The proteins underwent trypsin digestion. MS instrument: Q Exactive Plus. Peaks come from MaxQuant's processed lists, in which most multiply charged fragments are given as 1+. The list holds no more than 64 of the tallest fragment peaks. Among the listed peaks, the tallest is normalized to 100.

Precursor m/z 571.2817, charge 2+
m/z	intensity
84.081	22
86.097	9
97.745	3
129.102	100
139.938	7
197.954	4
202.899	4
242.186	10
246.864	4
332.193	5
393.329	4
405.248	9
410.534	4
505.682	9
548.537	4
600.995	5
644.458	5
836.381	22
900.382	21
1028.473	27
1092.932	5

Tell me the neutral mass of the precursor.
1140.549 Da [(m/z − 1.00728) × 2].

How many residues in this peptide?
9 residues.

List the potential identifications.
LKYEM(+15.99)EANK
Match confidence: almost certain, 99%

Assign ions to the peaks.
84.08 imm. K-NH3, 86.10 imm. L/I, 129.10 y1-H2O+, 242.19 b2+, 332.19 y3+, 405.25 b3+, 836.38 y7-CH4SO+, 900.38 y7+, 1028.47 y8+

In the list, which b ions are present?
b2 and b3.